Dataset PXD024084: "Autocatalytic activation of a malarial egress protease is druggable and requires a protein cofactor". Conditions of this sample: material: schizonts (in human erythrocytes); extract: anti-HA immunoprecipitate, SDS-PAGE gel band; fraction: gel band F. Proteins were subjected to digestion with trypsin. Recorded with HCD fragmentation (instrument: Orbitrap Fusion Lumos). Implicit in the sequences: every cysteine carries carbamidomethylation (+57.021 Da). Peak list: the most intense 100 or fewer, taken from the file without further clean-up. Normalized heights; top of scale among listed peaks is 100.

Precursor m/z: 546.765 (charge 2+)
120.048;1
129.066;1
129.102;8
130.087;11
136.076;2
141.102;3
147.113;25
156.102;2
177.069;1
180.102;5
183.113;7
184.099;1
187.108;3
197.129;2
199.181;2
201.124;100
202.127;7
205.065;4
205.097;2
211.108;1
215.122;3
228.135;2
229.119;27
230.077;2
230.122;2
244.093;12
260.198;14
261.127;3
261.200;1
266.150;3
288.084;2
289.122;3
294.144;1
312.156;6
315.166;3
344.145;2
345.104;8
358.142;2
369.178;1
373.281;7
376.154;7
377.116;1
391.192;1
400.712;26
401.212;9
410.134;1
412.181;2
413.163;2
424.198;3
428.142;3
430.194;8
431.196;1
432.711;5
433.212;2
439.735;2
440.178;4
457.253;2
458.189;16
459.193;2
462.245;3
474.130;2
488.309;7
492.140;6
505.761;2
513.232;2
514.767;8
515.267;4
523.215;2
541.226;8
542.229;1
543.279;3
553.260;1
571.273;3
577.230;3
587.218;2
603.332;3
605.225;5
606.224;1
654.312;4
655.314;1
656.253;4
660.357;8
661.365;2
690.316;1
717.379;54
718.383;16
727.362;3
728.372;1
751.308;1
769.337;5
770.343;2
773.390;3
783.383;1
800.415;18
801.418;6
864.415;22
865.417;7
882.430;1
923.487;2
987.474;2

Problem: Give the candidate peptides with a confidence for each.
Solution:
* DLM[Oxidation]GGDDLIK, probability 99%

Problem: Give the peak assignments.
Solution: 201.12: a2, 717.38: y7, 229.12: b2, 400.71: y8-CH4SO(2+), 147.11: y1, 864.42: y8, 800.42: y8-CH4SO, 718.38: y7 13C, 260.20: y2, 130.09: y1-NH3, 401.21: y8-CH4SO(2+) 13C, 514.77: precursor-CH4SO(2+), 345.10: int GGDD, 541.23: b6-CH4SO, 660.36: y6, 129.10: y1-H2O, 376.15: b3, 373.28: y3, 202.13: a2 13C, 865.42: y8 13C, 488.31: y4, 312.16: b3-CH4SO, 801.42: y8-CH4SO 13C, 605.23: b6, 769.34: b8-CH4SO, 432.71: y8(2+), 515.27: precursor-CH4SO(2+) 13C, 656.25: b7-CH4SO, 205.07: int M[Oxidation]G, 424.20: y8-NH3(2+), 603.33: y5, 577.23: a6, 261.13: int LM[Oxidation], 661.37: y6 13C, 358.14: b3-H2O, 433.21: y8(2+) 13C, 587.22: b6-H2O, 288.08: int GDD, 770.34: b8-CH4SO 13C, 344.15: int DDL, 230.12: b2 13C, 230.08: int GGD, 211.11: b2-H2O, 369.18: b4-CH4SO, 377.12: int M[Oxidation]GGD, 542.23: b6-CH4SO 13C, 261.20: y2 13C, 606.22: b6 13C, 177.07: int M[Oxidation]G-CO

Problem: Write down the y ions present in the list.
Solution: y1, y2, y3, y4, y5, y6, y7 and y8.

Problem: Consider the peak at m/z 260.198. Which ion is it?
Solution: For m/z 260.198, the assignment is y2: the last 2 residues (IK), charge 1+.